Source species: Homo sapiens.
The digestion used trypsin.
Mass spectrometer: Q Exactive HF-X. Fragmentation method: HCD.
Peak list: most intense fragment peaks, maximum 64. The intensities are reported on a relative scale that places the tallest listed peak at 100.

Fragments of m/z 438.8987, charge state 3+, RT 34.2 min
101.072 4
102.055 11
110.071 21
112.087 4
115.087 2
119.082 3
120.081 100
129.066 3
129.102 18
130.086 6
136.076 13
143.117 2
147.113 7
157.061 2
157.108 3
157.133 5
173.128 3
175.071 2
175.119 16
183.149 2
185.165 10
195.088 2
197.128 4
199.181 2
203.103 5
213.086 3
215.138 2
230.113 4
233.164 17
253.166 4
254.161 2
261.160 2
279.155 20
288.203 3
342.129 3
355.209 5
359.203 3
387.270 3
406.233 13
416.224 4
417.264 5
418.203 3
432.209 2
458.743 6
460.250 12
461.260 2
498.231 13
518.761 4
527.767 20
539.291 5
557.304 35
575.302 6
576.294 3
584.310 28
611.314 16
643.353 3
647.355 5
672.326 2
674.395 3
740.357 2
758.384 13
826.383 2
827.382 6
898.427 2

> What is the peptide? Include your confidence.
FLRPEDPTRPS
Est. probability: 0.99
Close rivals: n/a

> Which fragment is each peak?
120.081 (F immonium); 557.304 (y5); 584.310 (y10^2+); 527.767 (y9^2+); 279.155 (y5^2+); 233.164 (a2); 498.231 (internal-RPED); 758.384 (b6); 460.250 (y4); 102.055 (E immonium); 575.302 (y10-H2O^2+); 539.291 (y5-H2O); 417.264 (b3); 203.103 (y2); 355.209 (internal-PTR); 112.087 (R-NH3 immonium); 518.761 (y9-H2O^2+); 213.086 (internal-DP); 359.203 (y3); 342.129 (internal-PED); 643.353 (b5); 672.326 (y6); 254.161 (internal-RP); 261.160 (b2); 898.427 (y8)

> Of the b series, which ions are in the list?
b2, b3, b5 and b6.